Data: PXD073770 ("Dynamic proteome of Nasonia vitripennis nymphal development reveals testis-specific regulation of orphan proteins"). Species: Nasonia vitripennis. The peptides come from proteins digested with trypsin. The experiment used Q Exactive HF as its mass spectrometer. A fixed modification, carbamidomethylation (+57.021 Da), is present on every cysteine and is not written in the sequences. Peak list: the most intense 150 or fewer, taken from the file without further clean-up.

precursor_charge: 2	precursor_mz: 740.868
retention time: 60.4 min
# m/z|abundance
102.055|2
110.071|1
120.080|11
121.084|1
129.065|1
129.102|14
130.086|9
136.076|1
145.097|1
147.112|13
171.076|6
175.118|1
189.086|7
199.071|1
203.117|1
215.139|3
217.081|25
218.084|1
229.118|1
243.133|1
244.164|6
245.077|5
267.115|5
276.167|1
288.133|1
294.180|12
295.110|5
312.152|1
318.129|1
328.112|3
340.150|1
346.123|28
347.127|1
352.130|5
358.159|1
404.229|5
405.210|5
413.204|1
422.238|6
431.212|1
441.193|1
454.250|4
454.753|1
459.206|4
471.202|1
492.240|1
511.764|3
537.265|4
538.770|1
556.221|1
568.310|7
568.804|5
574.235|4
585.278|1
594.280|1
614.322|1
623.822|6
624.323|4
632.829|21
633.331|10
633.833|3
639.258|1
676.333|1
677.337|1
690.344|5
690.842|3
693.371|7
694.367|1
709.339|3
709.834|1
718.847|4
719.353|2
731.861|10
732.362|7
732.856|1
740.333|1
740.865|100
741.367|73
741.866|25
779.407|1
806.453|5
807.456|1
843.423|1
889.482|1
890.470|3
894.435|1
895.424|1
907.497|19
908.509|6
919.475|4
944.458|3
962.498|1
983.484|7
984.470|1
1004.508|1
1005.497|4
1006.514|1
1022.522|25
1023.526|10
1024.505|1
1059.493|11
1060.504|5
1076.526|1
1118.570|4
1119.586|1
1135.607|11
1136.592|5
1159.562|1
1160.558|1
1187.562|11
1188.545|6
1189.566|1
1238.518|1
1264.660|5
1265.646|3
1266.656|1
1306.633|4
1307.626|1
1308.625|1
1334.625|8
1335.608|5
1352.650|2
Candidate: TDELDTLRDQFK
Conf.: very high
Mods: none; Formula: C63H101N17O24; Theoretical neutral mass: 1479.7205 Da; Matched intensity: 83%; Backbone bonds with an ion: 11 of 11; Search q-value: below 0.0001; Measured neutral mass: 1479.721 Da
Fragment ions:
740.87: parent^2+
741.37: parent^2+ isotope
346.12: b3
1022.52: y8
217.08: b2
741.87: parent^2+ 2nd isotope
632.83: y10^2+
907.50: y7
129.10: y1-H2O
147.11: y1
294.18: y2
120.08: immonium F
1059.49: b9
1187.56: b10
1135.61: y9
1023.53: y8 isotope
633.33: y10^2+ isotope
731.86: parent-H2O^2+
130.09: y1-NH3
1334.63: b11
189.09: a2
693.37: y5
732.36: parent-H2O^2+ isotope
568.31: y9^2+
623.82: y10-H2O^2+
422.24: y3
404.23: y3-H2O
405.21: y3-NH3
1264.66: y10
806.45: y6
1060.50: b9 isotope
690.34: y11^2+
245.08: int. DE
1005.50: y8-NH3
454.25: y7^2+
537.27: y4
574.24: b5
624.32: y10-H2O^2+ isotope
1118.57: y9-NH3
459.21: b4
890.47: y7-NH3
633.83: y10^2+ 2nd isotope
944.46: b8
511.76: y8^2+
215.14: int. TL
690.84: y11^2+ isotope
328.11: b3-H2O
102.06: immonium E
1004.51: y8-H2O
358.16: int. DEL
218.08: b2 isotope
318.13: a3
594.28: b10^2+
199.07: b2-H2O
807.46: y6 isotope
676.33: y5-NH3
243.13: int. EL
431.21: a4
1160.56: a10 isotope
347.13: b3 isotope
441.19: b4-H2O
889.48: y7-H2O
1159.56: a10
340.15: int. DEL-H2O
556.22: b5-H2O
454.75: y7^2+ isotope
229.12: int. LD
585.28: b10-H2O^2+
121.08: immonium F isotope